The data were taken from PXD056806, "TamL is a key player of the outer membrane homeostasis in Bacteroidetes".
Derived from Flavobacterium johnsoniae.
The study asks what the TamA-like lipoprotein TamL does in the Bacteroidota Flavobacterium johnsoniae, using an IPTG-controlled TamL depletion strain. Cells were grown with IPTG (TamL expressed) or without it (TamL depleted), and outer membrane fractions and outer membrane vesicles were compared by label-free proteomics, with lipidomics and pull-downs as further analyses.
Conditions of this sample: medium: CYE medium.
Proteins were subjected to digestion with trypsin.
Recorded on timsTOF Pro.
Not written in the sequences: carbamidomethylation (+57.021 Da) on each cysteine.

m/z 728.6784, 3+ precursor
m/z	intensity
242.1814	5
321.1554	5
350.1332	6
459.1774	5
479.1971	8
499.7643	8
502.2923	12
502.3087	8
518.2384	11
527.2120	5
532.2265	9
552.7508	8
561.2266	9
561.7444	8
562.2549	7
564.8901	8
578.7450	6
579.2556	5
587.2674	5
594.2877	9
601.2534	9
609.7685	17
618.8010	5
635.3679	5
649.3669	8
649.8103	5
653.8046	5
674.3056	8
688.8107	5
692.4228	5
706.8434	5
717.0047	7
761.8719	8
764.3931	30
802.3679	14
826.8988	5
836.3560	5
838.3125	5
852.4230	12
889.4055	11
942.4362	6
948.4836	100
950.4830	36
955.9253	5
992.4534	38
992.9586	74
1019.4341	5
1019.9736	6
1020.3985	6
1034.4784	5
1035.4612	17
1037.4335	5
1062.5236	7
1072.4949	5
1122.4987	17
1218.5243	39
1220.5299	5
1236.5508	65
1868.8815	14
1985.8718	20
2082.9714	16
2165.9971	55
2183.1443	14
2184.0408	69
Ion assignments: y4 at 502.2923, y5 +F at 649.3669, y6 +D at 764.3931, y8 +PS at 948.4836, y9 +N at 1062.5236, y14^2+ at 826.8988, y16 +DT at 1868.8815, y17^2+ +D at 992.4534, y18 +V at 2082.9714, b5 at 532.2265, b9 at 1035.4612, b9^2+ at 518.2384, b10 +S at 1122.4987, b11 +N at 1236.5508, b10-H2O^2+ at 552.7508, b11-H2O at 1218.5243, b11-H2O^2+ at 609.7685, internal SDF at 350.1332, internal PSDFN at 561.2266, y17^2+ iso1 at 992.9586
Potential peptides:
1. TVDDTNKNFSNPSDFNLQK | 99%
Calculated monoisotopic mass: 2183.0131 Da
Precursor mass error: +0.1 ppm
Matched intensity: 53%
From protein: TonB-linked outer membrane protein, SusC/RagA family (SAMN05444388_101374, A0A1M5GE35)
Peptide ends: one end was not made by the enzyme